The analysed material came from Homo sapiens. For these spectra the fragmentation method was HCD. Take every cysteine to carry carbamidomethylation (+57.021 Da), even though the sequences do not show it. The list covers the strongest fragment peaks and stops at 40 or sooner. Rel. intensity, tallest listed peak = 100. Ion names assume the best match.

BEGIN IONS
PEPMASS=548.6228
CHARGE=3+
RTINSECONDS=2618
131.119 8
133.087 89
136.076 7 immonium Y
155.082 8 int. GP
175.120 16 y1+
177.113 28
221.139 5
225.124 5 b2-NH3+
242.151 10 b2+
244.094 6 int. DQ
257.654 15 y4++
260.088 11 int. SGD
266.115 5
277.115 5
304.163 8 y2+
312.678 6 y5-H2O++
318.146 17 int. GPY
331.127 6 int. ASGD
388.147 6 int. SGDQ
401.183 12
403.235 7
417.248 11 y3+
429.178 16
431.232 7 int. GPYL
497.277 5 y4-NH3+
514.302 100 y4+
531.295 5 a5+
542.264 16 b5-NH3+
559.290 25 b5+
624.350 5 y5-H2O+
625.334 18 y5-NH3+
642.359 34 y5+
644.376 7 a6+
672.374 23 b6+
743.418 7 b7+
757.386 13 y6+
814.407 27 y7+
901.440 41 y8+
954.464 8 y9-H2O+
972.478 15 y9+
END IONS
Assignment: LQGPYLASGDQPLER (confidence 99%)
Mods: none
Error: +9.2 ppm
Cleavages seen: 11 of 14
Taxon: Homo sapiens
Order not fixed by the main ion series: L1-Q2, G3-Y5